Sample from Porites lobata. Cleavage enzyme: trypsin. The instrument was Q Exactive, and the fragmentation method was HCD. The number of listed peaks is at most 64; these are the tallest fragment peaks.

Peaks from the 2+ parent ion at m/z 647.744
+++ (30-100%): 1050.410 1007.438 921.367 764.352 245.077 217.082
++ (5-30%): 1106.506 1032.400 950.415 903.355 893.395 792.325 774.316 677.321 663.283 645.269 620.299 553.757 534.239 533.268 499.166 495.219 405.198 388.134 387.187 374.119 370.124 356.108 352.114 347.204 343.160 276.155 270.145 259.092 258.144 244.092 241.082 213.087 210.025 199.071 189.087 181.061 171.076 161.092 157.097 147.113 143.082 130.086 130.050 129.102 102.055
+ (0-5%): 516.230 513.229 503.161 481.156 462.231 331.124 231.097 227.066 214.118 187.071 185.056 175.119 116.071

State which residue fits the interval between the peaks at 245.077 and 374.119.
The gap equals 129.042 and corresponds to glutamate (E), which has a residue mass of 129.043.

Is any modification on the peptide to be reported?
No, none.

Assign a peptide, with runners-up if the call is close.
DEEEEEEEEK (confidence 99%)

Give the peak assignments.
y1 = 147.11 | y2 = 276.16 | y3 = 405.20 | y4 = 534.24 | y5 = 663.28 | y6 = 792.33 | y7 = 921.37 | y8 = 1050.41 | b2 = 245.08 | b3 = 374.12 | b4 = 503.16 | y1-H2O = 129.10 | y1-NH3 = 130.09 | y2-H2O = 258.14 | y3-H2O = 387.19 | y4-H2O = 516.23 | y5-H2O = 645.27 | y6-H2O = 774.32 | y7-H2O = 903.36 | y8-H2O = 1032.40 | b2-H2O = 227.07 | b3-H2O = 356.11 | a2 = 217.08 | int(EE-CO) = 231.10 | int(EE-H2O) = 241.08 | int(EE) = 259.09 | int(EEE-H2O) = 370.12 | int(EEE) = 388.13 | immonium E = 102.06

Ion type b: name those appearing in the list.
b2, b3 and b4.

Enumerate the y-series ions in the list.
y1, y2, y3, y4, y5, y6, y7 and y8.

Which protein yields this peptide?
Elongation factor 1-delta (PLOB_00001990, A0ABN8Q482), residues 147 to 156.

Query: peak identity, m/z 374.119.
The peak at m/z 374.119 is the ion b3, which here means the first 3 residues (DEE), charge 1+.